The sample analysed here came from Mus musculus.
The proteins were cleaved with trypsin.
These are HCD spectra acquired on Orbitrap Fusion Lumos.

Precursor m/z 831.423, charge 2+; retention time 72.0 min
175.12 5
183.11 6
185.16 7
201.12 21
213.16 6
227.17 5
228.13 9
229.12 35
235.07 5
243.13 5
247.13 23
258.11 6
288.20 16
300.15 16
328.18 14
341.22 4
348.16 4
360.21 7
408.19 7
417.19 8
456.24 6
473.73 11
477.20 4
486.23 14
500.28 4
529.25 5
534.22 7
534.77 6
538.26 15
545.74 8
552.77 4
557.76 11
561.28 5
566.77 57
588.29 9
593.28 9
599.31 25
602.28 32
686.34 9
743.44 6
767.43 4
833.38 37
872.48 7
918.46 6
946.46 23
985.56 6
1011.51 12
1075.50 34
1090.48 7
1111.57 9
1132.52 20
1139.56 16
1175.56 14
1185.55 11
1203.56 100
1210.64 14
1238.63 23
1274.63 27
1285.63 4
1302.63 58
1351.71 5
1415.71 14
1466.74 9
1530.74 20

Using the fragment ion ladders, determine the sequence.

The precursor appears at m/z 831.423 with charge 2+; its neutral mass is 1660.831 Da.

b ladder as read from the N-terminus, with a proton (1.007) as the base:
b(n) 486.23: +485.22 = a gap (residues unknown)
b(n) 599.31: +113.08 = L/I
b(n) 686.34: +87.03 = S
b(n) 833.38: +147.04 = M(+15.99)
b(n) 946.46: +113.08 = L/I
b(n) 1075.50: +129.04 = E
b(n) 1132.52: +57.02 = G
b(n) 1203.56: +71.04 = A
b(n) 1302.63: +99.07 = V
b(n) 1415.71: +113.08 = L/I
b(n) 1530.74: +115.03 = D
Gap between the last b ion and the whole peptide (MH+, less water): 113.09 = L/I

Result: {485.22}LSM[+15.9949]LEGAVLDL, incomplete where a mass is shown. I and L are not distinguished.

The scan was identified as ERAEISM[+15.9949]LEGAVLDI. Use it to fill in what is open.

485.22 = ERAE (calculated 485.223)
The peptide's calculated mass is 1660.834 Da.

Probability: 0.99
Fragment annotation: y2 at 247.13, y3 at 360.21, b4 at 486.23, b5 at 599.31, b6 at 686.34, b7 at 833.38, b7^2 at 417.19, b8 at 946.46, b8^2 at 473.73, b9 at 1075.50, b9^2 at 538.26, b10 at 1132.52, b10^2 at 566.77, b11 at 1203.56, b11^2 at 602.28, b12 at 1302.63, b13 at 1415.71, b14 at 1530.74, y2-H2O at 229.12, b7-H2O^2 at 408.19, b9-CH4SO at 1011.51, b9-H2O^2 at 529.25, b10-H2O^2 at 557.76, b11-CH4SO at 1139.56, b11-H2O at 1185.55, b11-H2O^2 at 593.28, b12-CH4SO at 1238.63, b13-CH4SO at 1351.71, b14-CH4SO at 1466.74, a8 at 918.46, a11 at 1175.56, a12 at 1274.63, internal IS-H2O at 183.11, internal VL-CO at 185.16, internal IS at 201.12, internal VL at 213.16, internal GAV at 228.13, internal SM[+15.9949] at 235.07, internal EI at 243.13, internal EGA at 258.11, internal LEG at 300.15, internal VLD at 328.18, internal GAVL at 341.22, internal ISM[+15.9949] at 348.16, internal EISM[+15.9949] at 477.20